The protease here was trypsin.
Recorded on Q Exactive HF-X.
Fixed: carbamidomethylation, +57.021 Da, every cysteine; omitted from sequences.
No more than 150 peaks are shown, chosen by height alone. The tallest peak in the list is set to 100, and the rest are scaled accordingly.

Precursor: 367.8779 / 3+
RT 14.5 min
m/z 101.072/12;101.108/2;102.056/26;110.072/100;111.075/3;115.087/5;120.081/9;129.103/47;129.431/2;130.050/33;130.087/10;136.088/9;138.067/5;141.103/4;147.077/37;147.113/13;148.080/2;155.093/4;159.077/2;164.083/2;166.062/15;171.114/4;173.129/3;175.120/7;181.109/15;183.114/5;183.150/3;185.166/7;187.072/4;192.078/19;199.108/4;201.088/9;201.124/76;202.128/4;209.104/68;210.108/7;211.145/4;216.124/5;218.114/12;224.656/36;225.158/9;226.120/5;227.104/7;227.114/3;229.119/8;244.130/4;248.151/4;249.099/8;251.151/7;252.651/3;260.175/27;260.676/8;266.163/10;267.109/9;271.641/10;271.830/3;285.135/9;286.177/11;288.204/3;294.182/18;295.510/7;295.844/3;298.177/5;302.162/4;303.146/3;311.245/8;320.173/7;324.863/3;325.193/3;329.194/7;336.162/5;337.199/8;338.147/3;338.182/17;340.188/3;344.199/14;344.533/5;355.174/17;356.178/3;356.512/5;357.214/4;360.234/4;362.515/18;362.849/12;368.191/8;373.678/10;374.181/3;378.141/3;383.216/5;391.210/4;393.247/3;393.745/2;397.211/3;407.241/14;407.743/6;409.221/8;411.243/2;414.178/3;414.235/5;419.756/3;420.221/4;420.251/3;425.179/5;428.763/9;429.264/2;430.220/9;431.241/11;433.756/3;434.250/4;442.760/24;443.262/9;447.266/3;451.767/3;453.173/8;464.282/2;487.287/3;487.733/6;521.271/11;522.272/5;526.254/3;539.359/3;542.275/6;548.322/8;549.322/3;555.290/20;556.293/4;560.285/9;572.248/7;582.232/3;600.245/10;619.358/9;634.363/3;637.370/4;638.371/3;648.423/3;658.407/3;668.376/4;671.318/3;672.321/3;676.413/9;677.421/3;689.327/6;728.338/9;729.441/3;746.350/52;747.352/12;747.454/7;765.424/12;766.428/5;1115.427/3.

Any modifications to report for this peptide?
None.

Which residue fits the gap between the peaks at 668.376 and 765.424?
Gap 97.048: proline (P), residue mass 97.053.

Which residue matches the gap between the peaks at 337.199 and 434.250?
That is a gap of 97.051, so it matches proline (P) (residue mass 97.053).

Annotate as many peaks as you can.
y(1): 147.077
y(2): 218.114
y(3): 355.174
y(5): 555.290
y(6): 668.376
y(7): 765.424
y(7)++: 383.216
y(8)++: 447.266
y(9)+++: 344.199
b(2): 209.104
b(3): 337.199
b(4): 434.250
b(6): 634.363
b(7): 747.454
b(8)++: 442.760
y(1)-NH3: 130.050
y(2)-NH3: 201.088
y(3)-NH3: 338.147
y(4)-NH3++: 226.120
b(3)-NH3: 320.173
b(7)-H2O: 729.441
b(8)-H2O++: 433.756
a(2): 181.109
internal PLS: 298.177
internal SIH: 338.182
internal SIHA: 409.221
internal PLSIH: 548.322
internal PLSIHA: 619.358
imm Q: 101.072
imm K: 101.108
imm H: 110.072
imm H isotope: 111.075
y(1) isotope: 148.080
b(2) isotope: 210.108
y(9)+++ isotope: 344.533
y(3) isotope: 356.178
b(8)++ isotope: 443.262
internal PLSIH isotope: 549.322
y(5) isotope: 556.293
y(7) isotope: 766.428

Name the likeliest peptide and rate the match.
AHKPLSIHAQ
Estimated probability: 99%